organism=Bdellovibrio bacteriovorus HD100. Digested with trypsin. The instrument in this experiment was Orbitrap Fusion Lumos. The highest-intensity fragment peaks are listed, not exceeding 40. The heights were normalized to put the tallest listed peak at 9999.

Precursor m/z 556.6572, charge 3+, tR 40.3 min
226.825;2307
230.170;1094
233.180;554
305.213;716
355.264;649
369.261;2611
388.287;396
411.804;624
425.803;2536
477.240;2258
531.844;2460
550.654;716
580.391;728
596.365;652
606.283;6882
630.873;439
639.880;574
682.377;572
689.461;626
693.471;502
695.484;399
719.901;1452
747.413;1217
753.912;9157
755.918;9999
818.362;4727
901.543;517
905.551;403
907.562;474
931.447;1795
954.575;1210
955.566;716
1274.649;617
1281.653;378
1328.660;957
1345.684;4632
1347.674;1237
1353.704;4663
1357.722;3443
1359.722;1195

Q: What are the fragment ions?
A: 305.21 -> intact tag, 369.26 -> b1^2, 425.80 -> b2^2, 477.24 -> y5, 531.84 -> b4^2, 550.65 -> p-H2O^3, 596.37 -> b5^2, 606.28 -> y6, 630.87 -> b6-H2O^2, 639.88 -> b6^2, 818.36 -> y8, 931.45 -> y9

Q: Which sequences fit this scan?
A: [+304.2071]-K[+304.2071]LPDESSGAR
Assignment confidence: 99%
Not ruled out: none close

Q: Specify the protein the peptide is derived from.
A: histidine kinase (Bd3367, Q6MI13), residues 219 to 228.

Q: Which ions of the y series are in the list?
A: y5, y6, y8 and y9.

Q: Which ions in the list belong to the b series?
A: b1, b2, b4, b5 and b6.

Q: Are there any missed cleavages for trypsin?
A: Count: 1. Location: after K1.